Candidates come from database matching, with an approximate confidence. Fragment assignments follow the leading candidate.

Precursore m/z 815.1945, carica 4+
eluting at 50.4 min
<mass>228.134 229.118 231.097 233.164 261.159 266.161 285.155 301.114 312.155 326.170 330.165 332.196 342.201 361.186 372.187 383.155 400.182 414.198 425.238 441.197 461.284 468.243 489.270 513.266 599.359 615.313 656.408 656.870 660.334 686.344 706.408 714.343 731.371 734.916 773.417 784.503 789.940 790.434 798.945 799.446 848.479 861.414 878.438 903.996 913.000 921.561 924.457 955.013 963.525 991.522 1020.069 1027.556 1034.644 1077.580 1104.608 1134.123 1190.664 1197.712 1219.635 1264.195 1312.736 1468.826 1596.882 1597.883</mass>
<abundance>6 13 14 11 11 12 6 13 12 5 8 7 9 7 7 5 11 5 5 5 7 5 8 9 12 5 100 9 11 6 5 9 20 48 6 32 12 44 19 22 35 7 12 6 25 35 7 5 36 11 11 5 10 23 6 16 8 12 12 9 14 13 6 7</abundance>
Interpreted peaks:
- y6, 656.41
- y7, 784.50
- y8, 921.56
- y8^2, 461.28
- y9, 1034.64
- y10, 1197.71
- y10^2, 599.36
- y11, 1312.74
- y11^2, 656.87
- y12^2, 706.41
- y13, 1468.83
- y13^2, 734.92
- y14, 1596.88
- y14^2, 798.95
- y15^2, 848.48
- y16^2, 913.00
- y17^2, 963.53
- y18^2, 1020.07
- y19^2, 1077.58
- y20^2, 1134.12
- y21^2, 1190.66
- y22^2, 1264.20
- b3, 332.20
- b7, 731.37
- b8, 878.44
- b9, 991.52
- b10, 1104.61
- b11, 1219.64
- y14-H2O^2, 789.94
- y14-NH3^2, 790.43
- y16-H2O^2, 904.00
- y17-NH3^2, 955.01
- b7-NH3, 714.34
- b8-NH3, 861.41
- VQ internal, 228.13
- LD internal, 229.12
- TE internal, 231.10
- FL-CO internal, 233.16
- FL internal, 261.16
- HK internal, 266.16
- VQG internal, 285.16
- GEN internal, 301.11
- DLT-H2O internal, 312.16
- DLT internal, 330.17
- LLD internal, 342.20
- NVF internal, 361.19
- GENV internal, 400.18
- LGEN internal, 414.20
- FLLD internal, 489.27
- y14^2 13C, 799.45
- y14 13C, 1597.88
Interpretation: AFLGENVFLLDLTEVQGVDYLHKPTGILR - 99%
Elemental formula: C151H237N37O43
Calculated mass: 3256.7496 Da
Explained intensity: 91%
Cleavages seen: 18 of 28
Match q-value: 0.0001
From protein: Arginine decarboxylase (COPRO5265_0657, B5Y8A8)
Position in protein: 41-69
Order not shown by the fragments: A1-L3, G4-V7, P24-R29

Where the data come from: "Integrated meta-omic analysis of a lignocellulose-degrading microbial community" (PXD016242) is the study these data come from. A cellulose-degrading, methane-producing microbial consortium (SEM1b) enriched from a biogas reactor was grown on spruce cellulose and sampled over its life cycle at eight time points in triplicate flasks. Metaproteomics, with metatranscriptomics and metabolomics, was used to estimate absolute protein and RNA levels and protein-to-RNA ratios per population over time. The sample: organism: SEM1b microbial consortium (Ruminiclostridium thermocellum, Coprothermobacter proteolyticus, Methanothermobacter thermautotrophicus and others); material: cells from culture; medium: spruce cellulose medium; time: 18 h. Enzyme used for proteolysis: trypsin. Precursors were fragmented using HCD; instrument: Q Exactive.